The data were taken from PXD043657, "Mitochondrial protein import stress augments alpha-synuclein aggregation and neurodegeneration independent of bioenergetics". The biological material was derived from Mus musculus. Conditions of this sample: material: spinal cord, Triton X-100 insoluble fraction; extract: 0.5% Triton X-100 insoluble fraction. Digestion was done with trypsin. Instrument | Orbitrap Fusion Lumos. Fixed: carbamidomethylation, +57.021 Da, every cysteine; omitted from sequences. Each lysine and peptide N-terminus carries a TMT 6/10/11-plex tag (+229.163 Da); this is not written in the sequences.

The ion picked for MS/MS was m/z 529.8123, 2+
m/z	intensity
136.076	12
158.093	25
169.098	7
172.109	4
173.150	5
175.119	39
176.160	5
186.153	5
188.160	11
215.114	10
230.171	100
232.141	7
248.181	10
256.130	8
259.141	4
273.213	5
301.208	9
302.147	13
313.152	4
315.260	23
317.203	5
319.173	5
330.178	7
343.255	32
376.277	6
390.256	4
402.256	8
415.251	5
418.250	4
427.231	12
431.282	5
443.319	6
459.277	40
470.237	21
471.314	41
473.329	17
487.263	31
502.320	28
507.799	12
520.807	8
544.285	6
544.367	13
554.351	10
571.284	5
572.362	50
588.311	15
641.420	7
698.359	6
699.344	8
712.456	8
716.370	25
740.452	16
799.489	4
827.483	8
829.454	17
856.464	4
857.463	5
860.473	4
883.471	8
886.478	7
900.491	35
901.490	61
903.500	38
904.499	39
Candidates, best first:
- LQTPASGR 0.99
Formula: C42[13C]4H80N13[15N]O14 | Theoretical neutral mass: 1057.6083 Da | Error: +1.7 ppm | Intensity explained: 55% | Cleavages seen: 6 of 7 | Source protein: Peroxiredoxin-like 2A (Prxl2a, Q9CYH2) | Measured neutral mass: 1057.610 Da | Residues the ladder does not order: P4-A5
What each peak is: 158.093: y1-NH3, 169.098: internal PA, 175.119: y1, 215.114: y2-NH3, 230.171: intact tag, 232.141: y2, 256.130: internal PAS, 302.147: y3-NH3, 313.152: internal PASG, 315.260: a1, 319.173: y3, 343.255: b1, 443.319: a2, 470.237: y5-NH3, 471.314: b2, 487.263: y5, 520.807: prec-H2O^2+, 544.367: a3, 554.351: b3-H2O, 571.284: y6-NH3, 572.362: b3, 588.311: y6, 698.359: y7-H2O, 699.344: y7-NH3, 712.456: a5, 716.370: y7, 740.452: b5, 799.489: a6, 827.483: b6